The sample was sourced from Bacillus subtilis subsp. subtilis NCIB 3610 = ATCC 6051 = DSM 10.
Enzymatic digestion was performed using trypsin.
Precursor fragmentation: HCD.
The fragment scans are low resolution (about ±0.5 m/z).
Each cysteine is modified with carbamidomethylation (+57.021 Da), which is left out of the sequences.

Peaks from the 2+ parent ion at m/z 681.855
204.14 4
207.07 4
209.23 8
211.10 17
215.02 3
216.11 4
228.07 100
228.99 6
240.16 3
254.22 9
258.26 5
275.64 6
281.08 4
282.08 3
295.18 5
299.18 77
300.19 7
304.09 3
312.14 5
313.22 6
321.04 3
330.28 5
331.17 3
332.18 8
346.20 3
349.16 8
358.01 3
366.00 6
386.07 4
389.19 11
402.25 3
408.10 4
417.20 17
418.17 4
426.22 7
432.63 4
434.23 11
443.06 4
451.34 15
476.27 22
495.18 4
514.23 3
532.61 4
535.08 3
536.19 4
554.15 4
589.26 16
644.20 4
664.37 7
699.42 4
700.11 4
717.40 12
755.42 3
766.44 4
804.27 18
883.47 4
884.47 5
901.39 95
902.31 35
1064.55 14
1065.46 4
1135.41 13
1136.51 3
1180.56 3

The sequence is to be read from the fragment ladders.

The precursor m/z of 681.855 at charge 2+ translates to a neutral mass of 1361.695 Da.

y series | from C-terminus | start H2O + H+ (19.018):
y? 332.18: +313.16 = an unassigned stretch
y? 389.19: +57.01 = G
y? 476.27: +87.08 = S
y? 589.26: +112.99 = L/I
y? 717.40: +128.14 = K/Q
y? 804.27: +86.87 = S
y? 901.39: +97.12 = P
y? 1064.55: +163.16 = Y
y? 1135.41: +70.86 = A
From the final y ion to the full peptide (MH+): 227.29 = possibly A + R, or K/Q + V, or L/I + N (order not shown)

Start at 1.007 (a proton) and follow the b series from the N-terminus:
b2 228.07: +227.06 = possibly A + R, or K/Q + V, or L/I + N (order not shown)
b3 299.18: +71.11 = A

These steps get as far as <227.06>AYPS(K/Q)LSG<313.16>, leaving the gaps open. Mass does not tell L from I, so L stands for either.

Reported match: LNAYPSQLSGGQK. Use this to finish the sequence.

Gap 227.06 -> LN (227.127)
Gap 313.16 -> GQK (313.175)
Peptide mass: 1361.694 Da (calculated).

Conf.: very high
Labelled peaks:
228.07 → b2
901.39 → y9
299.18 → b3
902.31 → y9 13C
476.27 → y5
804.27 → y8
211.10 → b2-17
589.26 → y6
451.34 → y9^2
1064.55 → y10
1135.41 → y11
717.40 → y7
389.19 → y4
434.23 → a4
332.18 → y3
295.18 → y6^2
884.47 → y9-17
699.42 → y7-18
1065.46 → y10 13C
883.47 → y9-18
281.08 → b3-18
1136.51 → y11 13C